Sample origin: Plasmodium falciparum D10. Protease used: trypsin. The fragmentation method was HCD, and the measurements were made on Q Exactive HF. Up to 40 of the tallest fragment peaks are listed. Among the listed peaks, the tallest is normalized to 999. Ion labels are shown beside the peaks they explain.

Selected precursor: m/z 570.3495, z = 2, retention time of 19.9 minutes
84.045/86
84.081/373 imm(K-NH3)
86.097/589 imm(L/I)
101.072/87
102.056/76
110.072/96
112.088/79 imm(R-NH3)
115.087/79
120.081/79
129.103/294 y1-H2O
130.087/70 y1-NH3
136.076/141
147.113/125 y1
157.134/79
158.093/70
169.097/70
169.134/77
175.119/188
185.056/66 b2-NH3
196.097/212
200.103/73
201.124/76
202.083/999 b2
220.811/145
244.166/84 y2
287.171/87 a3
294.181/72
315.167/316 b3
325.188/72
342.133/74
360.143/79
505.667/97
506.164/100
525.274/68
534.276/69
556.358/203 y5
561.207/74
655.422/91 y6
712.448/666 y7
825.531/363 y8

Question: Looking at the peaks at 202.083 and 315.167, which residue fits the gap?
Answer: The separation is 113.084, consistent with leucine or isoleucine (L/I) at residue mass 113.084.

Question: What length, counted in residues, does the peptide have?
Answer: Its length is 11 residues.

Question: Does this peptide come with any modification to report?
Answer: No, there is none to report.

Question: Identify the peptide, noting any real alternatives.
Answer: SNIIGVGVRPK - high

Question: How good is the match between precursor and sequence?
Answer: The m/z calculates to 570.3484, so the error is +1.9 ppm.